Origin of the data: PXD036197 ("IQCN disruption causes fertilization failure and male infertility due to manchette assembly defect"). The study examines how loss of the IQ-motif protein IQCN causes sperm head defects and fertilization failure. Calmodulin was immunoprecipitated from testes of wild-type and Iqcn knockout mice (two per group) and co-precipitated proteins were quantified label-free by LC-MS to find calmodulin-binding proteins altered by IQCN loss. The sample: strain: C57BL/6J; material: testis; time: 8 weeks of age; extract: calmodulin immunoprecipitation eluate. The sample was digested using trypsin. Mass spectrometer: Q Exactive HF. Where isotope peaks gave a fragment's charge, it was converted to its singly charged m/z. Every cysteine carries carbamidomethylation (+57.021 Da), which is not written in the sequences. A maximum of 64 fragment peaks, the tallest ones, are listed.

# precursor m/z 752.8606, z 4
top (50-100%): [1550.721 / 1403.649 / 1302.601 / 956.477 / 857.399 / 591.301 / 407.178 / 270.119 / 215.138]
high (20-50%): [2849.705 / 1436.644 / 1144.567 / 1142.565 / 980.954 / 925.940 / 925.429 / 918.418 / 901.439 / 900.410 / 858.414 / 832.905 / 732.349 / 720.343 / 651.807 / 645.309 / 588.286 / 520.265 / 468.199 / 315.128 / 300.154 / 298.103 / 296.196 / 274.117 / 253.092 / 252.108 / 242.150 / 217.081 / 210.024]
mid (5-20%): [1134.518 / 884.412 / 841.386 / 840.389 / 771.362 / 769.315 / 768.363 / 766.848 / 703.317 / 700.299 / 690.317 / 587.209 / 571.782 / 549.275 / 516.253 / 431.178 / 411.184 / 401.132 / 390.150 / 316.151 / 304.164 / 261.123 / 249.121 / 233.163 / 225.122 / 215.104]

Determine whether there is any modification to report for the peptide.
No modifications to list.

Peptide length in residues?
It has 26 residues.

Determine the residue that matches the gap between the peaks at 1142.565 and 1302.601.
That is a gap of 160.036, so it matches cysteine (C) with carbamidomethylation (residue mass 160.031).

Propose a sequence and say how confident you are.
LTVDTDSWLQGEIFTCSVVHEALHNH
Confidence: 99%

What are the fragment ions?
270.119: y2, 1550.721: y13, 1403.649: y12, 956.477: y8, 857.399: y7, 215.138: b2, 591.301: y5, 407.178: y3, 1302.601: y11, 900.410: b8-H2O, 252.108: y2-H2O, 980.954: y17-NH3^2+, 242.150: int. LQ, 1142.565: y10, 720.343: y6, 315.128: int. QGE, 274.117: int. SW, 253.092: y2-NH3, 520.265: y4, 217.081: int. DT, 651.807: y11^2+, 918.418: b8, 296.196: b3-H2O, 300.154: int. GEI, 925.429: y16^2+, 645.309: b6, 732.349: b7, 766.848: y13-H2O^2+, 703.317: y6-NH3, 390.150: y3-NH3, 841.386: y7-NH3 iso1, 249.121: int. FT, 571.782: y10^2+, 840.389: y7-NH3, 431.178: int. VDTD, 316.151: int. TVD, 215.104: int. VD